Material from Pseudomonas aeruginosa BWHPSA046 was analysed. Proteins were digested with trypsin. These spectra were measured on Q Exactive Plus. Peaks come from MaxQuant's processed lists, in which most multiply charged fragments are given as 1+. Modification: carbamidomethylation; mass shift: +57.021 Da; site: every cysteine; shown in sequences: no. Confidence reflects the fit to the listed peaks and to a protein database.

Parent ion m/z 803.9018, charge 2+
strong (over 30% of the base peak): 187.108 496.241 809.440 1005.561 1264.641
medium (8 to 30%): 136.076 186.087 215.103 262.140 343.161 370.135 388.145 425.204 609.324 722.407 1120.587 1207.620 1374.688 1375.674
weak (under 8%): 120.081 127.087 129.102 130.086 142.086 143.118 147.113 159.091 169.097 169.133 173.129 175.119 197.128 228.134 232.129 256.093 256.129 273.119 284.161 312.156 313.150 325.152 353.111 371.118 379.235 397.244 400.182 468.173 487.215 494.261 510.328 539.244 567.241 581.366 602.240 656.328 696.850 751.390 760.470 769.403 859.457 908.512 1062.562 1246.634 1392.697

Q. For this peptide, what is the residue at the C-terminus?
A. Lysine, written K.

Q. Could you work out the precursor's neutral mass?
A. From (m/z − 1.00728) × 2 we get 1605.789 Da.

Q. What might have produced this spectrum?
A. {"DVQGSDPVSLIAYDK": "99%"}

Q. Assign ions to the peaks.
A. 1005.561 y9; 1264.641 y12; 187.108 a2; 496.241 y4; 809.440 y7; 1374.688 y13-H2O; 215.103 b2; 1120.587 y10; 1207.620 y11; 609.324 y5; 388.145 internal-QGSD; 262.140 y2; 343.161 b3; 425.204 y3; 1375.674 y13-NH3; 722.407 y6; 186.087 internal-QG; 136.076 Imm-Y; 400.182 b4; 147.113 y1; 169.133 internal-PV-CO; 908.512 y8; 129.102 y1-H2O; 1392.697 y13; 397.244 internal-PVSL; 197.128 internal-PV; 273.119 internal-QGS; 581.366 internal-PVSLIA; 228.134 internal-VQ; 510.328 internal-PVSLI; 130.086 y1-NH3; 284.161 internal-PVS; 487.215 b5; 1246.634 y12-H2O; 602.240 b6; 696.850 y13++; 325.152 b3-H2O; 312.156 internal-DPV

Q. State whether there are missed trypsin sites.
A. Zero missed sites.

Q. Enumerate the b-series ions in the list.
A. b2, b3, b4, b5 and b6.